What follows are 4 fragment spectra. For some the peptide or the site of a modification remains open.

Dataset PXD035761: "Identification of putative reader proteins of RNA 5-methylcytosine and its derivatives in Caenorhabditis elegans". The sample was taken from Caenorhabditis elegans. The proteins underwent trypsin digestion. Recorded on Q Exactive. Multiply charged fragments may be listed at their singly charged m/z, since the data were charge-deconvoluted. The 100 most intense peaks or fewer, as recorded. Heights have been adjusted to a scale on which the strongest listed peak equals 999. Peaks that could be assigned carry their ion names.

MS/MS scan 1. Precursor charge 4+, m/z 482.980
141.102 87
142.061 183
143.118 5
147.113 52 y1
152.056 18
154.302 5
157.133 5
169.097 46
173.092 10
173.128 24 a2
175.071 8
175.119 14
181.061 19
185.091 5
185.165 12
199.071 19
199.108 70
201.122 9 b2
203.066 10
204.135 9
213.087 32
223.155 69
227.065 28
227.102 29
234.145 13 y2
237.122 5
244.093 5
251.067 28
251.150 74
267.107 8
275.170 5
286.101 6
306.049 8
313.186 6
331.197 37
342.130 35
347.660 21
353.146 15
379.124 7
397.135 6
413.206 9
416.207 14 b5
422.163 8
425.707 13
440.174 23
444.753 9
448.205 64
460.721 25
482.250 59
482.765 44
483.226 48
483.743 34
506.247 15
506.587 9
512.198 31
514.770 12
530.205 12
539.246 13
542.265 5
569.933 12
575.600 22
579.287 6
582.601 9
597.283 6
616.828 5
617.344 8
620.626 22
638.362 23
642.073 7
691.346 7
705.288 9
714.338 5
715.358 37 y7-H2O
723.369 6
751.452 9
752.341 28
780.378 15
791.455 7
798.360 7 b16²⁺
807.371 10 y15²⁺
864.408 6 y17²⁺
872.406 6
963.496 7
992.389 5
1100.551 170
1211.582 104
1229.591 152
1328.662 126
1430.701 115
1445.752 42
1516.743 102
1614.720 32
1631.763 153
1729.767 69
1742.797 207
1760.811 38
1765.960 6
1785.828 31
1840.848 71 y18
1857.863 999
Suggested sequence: SLGGTSKNFTDSGMPDVSK selected as M+1
Confidence in the match: 20%
Not ruled out: SLGGTSKN[+0.9840]FTDSGMPDVSK 10%
Either deamidation, or the instrument picked a heavier isotope.

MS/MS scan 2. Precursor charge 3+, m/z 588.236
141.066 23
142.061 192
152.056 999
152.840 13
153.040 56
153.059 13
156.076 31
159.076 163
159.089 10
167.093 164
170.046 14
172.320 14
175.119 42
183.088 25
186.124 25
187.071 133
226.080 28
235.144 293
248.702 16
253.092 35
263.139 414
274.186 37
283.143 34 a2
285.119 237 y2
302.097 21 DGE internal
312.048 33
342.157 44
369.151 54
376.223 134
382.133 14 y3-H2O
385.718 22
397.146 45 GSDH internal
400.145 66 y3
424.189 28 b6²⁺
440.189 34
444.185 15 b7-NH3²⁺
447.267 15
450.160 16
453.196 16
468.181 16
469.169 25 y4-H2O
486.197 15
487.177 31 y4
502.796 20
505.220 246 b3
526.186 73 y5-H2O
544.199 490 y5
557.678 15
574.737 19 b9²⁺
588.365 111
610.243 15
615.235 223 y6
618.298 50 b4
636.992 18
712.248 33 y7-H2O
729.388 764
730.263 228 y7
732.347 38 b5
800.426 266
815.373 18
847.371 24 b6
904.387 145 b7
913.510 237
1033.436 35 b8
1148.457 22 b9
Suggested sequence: YFH[+57.0215]INDGEDAGSDHE
Confidence in the match: 55%
Not ruled out: [+57.0215]-YFHINDGEDAGSDHE 15%
The peaks do not settle the modification site.

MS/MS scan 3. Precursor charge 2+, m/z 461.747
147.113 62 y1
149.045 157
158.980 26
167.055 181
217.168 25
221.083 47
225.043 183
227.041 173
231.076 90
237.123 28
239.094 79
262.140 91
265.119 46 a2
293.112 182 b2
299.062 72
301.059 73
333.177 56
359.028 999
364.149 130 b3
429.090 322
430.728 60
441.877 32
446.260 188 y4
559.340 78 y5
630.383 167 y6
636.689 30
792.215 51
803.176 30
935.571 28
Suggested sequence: EYAIEAVK
Confidence in the match: 98%

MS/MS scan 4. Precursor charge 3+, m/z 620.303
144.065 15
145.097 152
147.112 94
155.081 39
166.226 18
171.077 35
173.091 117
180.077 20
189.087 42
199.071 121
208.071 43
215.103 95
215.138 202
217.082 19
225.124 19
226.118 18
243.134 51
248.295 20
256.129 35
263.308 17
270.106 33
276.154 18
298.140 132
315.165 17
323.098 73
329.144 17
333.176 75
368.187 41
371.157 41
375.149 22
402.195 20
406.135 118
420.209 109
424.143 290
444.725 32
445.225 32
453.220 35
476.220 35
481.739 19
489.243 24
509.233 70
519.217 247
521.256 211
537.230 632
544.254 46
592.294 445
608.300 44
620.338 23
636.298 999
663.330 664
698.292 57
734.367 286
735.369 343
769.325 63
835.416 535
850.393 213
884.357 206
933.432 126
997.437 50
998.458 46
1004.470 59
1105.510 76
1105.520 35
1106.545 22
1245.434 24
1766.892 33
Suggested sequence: unidentified